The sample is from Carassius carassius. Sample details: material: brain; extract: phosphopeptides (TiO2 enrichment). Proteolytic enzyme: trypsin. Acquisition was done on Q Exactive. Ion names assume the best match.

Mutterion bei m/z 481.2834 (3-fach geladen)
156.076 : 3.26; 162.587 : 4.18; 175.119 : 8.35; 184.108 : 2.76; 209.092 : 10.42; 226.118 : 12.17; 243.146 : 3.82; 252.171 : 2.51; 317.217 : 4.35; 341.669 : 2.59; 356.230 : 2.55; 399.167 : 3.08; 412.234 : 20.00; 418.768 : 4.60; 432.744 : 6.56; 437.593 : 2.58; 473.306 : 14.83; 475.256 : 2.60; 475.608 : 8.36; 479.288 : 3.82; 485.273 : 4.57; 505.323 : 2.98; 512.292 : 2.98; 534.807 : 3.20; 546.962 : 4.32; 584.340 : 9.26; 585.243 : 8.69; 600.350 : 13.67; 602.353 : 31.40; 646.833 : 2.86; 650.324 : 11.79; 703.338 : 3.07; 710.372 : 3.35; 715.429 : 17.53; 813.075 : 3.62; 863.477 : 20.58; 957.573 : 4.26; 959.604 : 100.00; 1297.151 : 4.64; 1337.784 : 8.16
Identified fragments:
| m/z | ion |
|---|---|
| 317.217 | y3 |
| 473.306 | y5 |
| 602.353 | y6 |
| 715.429 | y7 |
| 957.573 | y9 |
| 479.288 | y9++ |
| 600.350 | y11++ |
| 243.146 | b2 |
| 356.230 | b3 |
| 485.273 | b4 |
| 584.340 | y6-H2O |
| 534.807 | y10-H2O++ |
| 226.118 | b2-NH3 |
| 710.372 | b6-NH3 |
| 412.234 | b7-NH3++ |
| 475.608 | p-NH3+++ |
Sequences that fit:
1) NKLENKIEGVGLK (secure, 99%)
Modifications: none | Calculated monoisotopic mass: 1440.8300 Da | Error: -1.1 ppm | Intensity explained: 41% | Residues the ladder does not order: N1-K2, N5-K6, G9-V10, G11-K13